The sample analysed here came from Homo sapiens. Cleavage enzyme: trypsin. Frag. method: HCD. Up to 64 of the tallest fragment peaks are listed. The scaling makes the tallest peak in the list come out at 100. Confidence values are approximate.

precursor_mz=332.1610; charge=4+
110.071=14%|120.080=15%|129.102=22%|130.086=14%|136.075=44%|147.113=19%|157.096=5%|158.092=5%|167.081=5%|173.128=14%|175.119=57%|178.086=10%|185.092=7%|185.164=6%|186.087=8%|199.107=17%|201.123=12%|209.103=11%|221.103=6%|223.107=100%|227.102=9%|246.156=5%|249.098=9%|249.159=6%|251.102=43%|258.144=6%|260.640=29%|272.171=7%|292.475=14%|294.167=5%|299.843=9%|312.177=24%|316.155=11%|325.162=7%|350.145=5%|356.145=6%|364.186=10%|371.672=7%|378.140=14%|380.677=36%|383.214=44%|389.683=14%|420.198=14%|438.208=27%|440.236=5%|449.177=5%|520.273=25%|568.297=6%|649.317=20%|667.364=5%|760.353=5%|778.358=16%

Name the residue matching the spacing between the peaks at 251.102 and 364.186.
The match is leucine or isoleucine (L/I): gap 113.084, residue mass 113.084.

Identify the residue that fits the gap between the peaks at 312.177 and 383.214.
The match is alanine (A): gap 71.037, residue mass 71.037.

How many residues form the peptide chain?
Peptide length = 11 residues.

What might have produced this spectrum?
{"SYLSPEEHAHR": 0.99}

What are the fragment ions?
175.119 [y1], 312.177 [y2], 383.214 [y3], 520.273 [y4], 260.640 [y4^2], 649.317 [y5], 325.162 [y5^2], 778.358 [y6], 389.683 [y6^2], 438.208 [y7^2], 292.475 [y7^3], 251.102 [b2], 364.186 [b3], 158.092 [y1-NH3], 294.167 [y2-H2O], 316.155 [y5-H2O^2], 760.353 [y6-H2O], 380.677 [y6-H2O^2], 223.107 [a2], 157.096 [internal-SP-CO], 167.081 [internal-SP-H2O], 173.128 [internal-LS-CO], 185.092 [internal-SP], 199.107 [internal-PE-CO], 201.123 [internal-LS], 209.103 [internal-HA], 227.102 [internal-PE], 356.145 [internal-PEE], 110.071 [imm. H], 136.075 [imm. Y]